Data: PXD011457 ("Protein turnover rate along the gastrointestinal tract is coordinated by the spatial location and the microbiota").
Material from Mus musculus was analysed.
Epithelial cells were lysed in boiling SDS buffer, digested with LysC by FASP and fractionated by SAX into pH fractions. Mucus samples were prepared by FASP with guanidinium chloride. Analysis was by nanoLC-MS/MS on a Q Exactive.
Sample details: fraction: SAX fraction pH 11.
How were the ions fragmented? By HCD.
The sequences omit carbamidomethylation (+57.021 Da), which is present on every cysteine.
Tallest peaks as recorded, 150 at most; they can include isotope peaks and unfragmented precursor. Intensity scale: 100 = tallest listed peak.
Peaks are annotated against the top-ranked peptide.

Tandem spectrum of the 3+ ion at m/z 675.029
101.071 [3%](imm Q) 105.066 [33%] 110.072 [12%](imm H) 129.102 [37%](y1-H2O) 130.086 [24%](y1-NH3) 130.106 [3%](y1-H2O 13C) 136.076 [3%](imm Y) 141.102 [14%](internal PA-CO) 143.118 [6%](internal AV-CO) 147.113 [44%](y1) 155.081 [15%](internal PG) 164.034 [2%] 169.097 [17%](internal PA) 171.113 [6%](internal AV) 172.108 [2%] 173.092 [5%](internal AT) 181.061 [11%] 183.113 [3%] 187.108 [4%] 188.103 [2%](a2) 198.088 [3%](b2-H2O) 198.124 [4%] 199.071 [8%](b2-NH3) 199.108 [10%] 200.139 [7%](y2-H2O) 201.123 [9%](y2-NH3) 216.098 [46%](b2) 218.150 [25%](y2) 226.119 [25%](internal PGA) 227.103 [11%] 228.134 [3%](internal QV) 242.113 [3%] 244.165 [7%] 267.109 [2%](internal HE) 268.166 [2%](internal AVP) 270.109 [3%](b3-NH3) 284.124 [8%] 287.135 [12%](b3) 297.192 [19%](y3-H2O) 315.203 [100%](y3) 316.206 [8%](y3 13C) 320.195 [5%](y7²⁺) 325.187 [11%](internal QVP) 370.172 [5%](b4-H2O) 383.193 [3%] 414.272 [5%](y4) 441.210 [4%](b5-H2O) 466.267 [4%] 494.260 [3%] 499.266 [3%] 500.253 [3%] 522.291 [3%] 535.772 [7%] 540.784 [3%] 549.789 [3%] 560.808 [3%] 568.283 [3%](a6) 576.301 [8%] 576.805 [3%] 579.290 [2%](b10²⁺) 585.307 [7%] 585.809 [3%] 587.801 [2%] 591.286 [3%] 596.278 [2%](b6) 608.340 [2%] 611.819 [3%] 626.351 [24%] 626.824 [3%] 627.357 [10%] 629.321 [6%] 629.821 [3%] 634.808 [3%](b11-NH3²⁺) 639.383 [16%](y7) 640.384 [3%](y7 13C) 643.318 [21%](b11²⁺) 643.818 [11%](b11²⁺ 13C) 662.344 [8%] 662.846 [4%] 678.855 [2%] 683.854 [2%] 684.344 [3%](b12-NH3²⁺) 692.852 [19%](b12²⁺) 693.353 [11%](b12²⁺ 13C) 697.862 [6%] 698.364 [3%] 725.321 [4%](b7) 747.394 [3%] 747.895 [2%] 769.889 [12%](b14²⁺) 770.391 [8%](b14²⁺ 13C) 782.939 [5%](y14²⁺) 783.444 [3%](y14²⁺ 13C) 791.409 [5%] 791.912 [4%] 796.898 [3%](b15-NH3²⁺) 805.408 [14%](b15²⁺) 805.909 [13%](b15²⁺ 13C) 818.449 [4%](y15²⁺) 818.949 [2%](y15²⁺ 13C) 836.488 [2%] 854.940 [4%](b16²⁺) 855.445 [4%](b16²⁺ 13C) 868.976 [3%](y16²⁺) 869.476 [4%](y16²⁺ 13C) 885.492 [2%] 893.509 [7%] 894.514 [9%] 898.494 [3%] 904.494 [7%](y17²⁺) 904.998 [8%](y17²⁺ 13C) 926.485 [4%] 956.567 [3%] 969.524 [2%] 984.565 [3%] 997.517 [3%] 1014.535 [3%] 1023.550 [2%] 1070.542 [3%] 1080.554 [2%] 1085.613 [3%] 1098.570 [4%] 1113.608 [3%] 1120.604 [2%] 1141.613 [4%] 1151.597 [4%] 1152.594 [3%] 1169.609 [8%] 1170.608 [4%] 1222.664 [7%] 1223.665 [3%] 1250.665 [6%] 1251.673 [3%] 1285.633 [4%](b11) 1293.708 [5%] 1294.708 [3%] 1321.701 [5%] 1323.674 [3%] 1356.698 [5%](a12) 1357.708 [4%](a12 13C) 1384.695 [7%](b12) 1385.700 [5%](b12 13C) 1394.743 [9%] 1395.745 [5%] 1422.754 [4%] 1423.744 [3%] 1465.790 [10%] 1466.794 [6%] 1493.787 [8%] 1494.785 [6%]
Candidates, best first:
#1 SQATAHELRYQVPGAVPAK - 0.99
Modifications: none; Formula: C89H143N27O27; Theoretical neutral mass: 2022.0647 Da; Backbone bonds with an ion: 14 of 18; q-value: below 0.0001; Protein: Phospholipase D1 (Pld1, Q9Z280); Observed mass: 2022.065 Da; Residues the ladder does not order: S1-Q2, L8-Y10, P13-G14